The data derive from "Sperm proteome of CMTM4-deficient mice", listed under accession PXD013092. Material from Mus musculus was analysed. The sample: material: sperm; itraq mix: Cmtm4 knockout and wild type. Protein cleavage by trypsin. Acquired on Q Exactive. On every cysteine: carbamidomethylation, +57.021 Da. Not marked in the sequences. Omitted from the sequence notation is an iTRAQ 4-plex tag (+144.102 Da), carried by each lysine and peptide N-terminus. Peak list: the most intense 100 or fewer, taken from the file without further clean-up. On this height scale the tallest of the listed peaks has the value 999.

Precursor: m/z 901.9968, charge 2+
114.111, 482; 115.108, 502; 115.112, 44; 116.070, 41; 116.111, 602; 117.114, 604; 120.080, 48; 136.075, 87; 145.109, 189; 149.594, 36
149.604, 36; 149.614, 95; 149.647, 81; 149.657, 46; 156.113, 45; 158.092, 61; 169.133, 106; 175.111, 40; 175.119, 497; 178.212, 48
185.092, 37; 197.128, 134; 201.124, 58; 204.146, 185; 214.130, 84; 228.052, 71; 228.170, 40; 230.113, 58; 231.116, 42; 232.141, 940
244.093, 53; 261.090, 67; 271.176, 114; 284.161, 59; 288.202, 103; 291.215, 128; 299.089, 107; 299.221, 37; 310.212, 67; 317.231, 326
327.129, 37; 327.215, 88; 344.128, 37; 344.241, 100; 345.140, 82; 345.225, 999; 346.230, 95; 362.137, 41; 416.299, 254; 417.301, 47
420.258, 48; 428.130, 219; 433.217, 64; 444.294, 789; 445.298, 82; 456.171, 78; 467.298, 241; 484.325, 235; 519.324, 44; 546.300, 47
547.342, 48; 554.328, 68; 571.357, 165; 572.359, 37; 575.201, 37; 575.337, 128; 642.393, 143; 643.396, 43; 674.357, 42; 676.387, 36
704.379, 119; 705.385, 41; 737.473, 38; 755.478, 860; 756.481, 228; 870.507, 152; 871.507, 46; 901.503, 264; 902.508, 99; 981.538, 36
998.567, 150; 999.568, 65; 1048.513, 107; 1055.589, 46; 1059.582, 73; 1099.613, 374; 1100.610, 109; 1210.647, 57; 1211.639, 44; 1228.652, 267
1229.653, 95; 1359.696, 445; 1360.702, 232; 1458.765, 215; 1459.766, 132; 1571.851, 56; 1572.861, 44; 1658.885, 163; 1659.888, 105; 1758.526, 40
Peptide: SIVMETQDLASPVLR [0.99]
Theoretical neutral mass: 1801.9730 Da; Precursor mass error: +3.4 ppm; Explained intensity: 83%; Cleavages seen: 13 of 14; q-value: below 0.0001; Protein: Putative malate dehydrogenase 1B (Mdh1b, Q5F204); Location: 179-193; Species: Mus musculus; Measured neutral mass: 1801.979 Da; Order not shown by the fragments: P12-V13
Assignments: [(114.111, "tag reporter"), (115.108, "tag reporter"), (115.112, "tag reporter"), (116.111, "tag reporter"), (117.114, "tag reporter"), (145.109, "cleaved tag"), (158.092, "y1-NH3"), (169.133, "internal PV-CO"), (175.119, "y1"), (185.092, "internal SP"), (197.128, "internal PV"), (204.146, "a1"), (230.113, "internal TQ"), (231.116, "internal VM"), (232.141, "b1"), (244.093, "internal QD"), (261.090, "internal ME"), (271.176, "y2-NH3"), (284.161, "internal SPV"), (288.202, "y2"), (310.212, "internal PVL"), (317.231, "a2"), (327.129, "internal TQD-H2O"), (327.215, "b2-H2O"), (344.128, "internal MET-H2O"), (345.140, "internal TQD"), (345.225, "b2"), (346.230, "b2 M+1"), (362.137, "internal MET"), (416.299, "a3"), (417.301, "a3 M+1"), (444.294, "b3"), (445.298, "b3 M+1"), (467.298, "y4-NH3"), (484.325, "y4"), (547.342, "a4"), (554.328, "y5-NH3"), (571.357, "y5"), (572.359, "y5 M+1"), (575.337, "b4"), (642.393, "y6"), (643.396, "y6 M+1"), (676.387, "a5"), (704.379, "b5"), (705.385, "b5 M+1"), (737.473, "y7-H2O"), (755.478, "y7"), (756.481, "y7 M+1"), (870.507, "y8"), (871.507, "y8 M+1"), (981.538, "y9-NH3"), (998.567, "y9"), (999.568, "y9 M+1"), (1048.513, "b8"), (1099.613, "y10"), (1100.610, "y10 M+1"), (1210.647, "y11-H2O"), (1228.652, "y11"), (1229.653, "y11 M+1"), (1359.696, "y12"), (1360.702, "y12 M+1"), (1458.765, "y13"), (1459.766, "y13 M+1"), (1571.851, "y14"), (1572.861, "y14 M+1")]